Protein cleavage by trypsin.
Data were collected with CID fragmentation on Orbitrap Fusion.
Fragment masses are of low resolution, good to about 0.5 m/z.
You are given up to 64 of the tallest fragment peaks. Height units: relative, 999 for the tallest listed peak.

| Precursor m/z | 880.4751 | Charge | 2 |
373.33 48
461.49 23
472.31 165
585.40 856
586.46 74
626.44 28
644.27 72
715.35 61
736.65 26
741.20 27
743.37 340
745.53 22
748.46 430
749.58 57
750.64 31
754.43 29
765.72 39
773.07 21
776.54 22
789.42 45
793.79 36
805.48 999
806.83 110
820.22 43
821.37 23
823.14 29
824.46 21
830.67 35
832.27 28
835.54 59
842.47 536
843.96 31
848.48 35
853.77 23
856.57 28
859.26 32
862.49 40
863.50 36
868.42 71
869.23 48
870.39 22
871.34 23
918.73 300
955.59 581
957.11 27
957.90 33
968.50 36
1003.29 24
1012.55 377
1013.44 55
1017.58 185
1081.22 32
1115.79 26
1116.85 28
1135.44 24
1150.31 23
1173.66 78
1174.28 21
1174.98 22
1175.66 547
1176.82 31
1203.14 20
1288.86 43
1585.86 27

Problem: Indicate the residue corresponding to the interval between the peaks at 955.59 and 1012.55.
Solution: The gap amounts to 56.96; the matching residue is glycine (G) at residue mass 57.02.

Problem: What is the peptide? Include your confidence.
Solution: (+42.01)-MQAVDGVVLGYPSLIR
Certainty: confident
Other contenders: none in contention

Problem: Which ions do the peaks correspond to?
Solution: 373.33 b3; 472.31 b4; 585.40 y5; 586.46 y5 iso1; 626.44 b6-H2O; 644.27 b6; 715.35 a7; 743.37 b7; 748.46 y6; 749.58 y6 iso1; 805.48 y7; 824.46 b8-H2O; 842.47 b8; 918.73 y8; 955.59 b9; 1012.55 b10; 1013.44 b10 iso1; 1017.58 y9; 1116.85 y10; 1173.66 y11; 1175.66 b11; 1176.82 b11 iso1; 1288.86 y12; 1585.86 b15

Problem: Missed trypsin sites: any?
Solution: No, none.

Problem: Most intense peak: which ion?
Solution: At m/z 805.48: y7, corresponding to the last 7 residues (GYPSLIR), charge 1+.

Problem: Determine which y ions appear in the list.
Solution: y5, y6, y7, y8, y9, y10, y11 and y12.